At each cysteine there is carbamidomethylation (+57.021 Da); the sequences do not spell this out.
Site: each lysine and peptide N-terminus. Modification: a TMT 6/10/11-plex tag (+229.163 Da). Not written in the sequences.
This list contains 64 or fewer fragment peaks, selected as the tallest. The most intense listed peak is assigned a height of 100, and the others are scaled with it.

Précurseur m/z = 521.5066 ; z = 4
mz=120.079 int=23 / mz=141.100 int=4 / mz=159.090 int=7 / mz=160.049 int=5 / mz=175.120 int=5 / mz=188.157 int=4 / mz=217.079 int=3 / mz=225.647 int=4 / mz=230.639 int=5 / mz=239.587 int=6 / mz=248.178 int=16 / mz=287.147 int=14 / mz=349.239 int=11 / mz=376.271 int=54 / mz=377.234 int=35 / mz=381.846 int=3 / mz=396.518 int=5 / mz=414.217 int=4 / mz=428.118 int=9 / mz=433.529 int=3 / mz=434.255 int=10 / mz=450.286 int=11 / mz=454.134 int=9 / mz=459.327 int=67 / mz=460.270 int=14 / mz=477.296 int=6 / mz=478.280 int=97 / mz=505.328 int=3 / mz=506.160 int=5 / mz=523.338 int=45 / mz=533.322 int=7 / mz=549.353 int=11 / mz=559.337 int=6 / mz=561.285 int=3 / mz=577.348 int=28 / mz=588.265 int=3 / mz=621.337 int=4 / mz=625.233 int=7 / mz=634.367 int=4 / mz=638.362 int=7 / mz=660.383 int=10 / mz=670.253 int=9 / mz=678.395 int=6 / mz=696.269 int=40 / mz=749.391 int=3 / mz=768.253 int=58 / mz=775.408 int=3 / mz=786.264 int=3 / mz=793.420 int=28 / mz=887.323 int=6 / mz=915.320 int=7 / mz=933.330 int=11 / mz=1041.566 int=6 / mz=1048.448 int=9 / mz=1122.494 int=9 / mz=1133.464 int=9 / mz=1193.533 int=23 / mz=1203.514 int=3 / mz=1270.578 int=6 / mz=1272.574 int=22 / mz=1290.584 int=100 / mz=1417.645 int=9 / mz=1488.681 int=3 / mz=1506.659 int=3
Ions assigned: 120.079: imm F | 217.079: int TD | 349.239: a1 | 376.271: y1 | 377.234: b1 | 450.286: a2 | 460.270: b2-H2O | 478.280: b2 | 505.328: y2-H2O | 523.338: y2 | 549.353: a3 | 559.337: b3-H2O | 577.348: b3 | 588.265: y8-H2O²⁺ | 660.383: b4-H2O | 678.395: b4 | 775.408: b5-H2O | 793.420: b5 | 1048.448: y6-NH3 | 1122.494: y7 | 1193.533: y8 | 1272.574: y9-H2O | 1290.584: y9 | 1506.659: y11
Proposed sequence: FTVTDPAGNQFDFK plus a calcium ion in place of two protons (+37.947 Da), site not determined
Match probability: 0.90
Protein's organism: Nematostella vectensis; Precursor neutral mass: 2081.997 Da

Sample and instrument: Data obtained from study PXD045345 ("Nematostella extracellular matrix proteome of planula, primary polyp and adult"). Species sampled: Nematostella vectensis. The sample: material: decellularized mesoglea (extracellular matrix). The peptides come from proteins digested with trypsin. What were the spectra measured on? Q Exactive.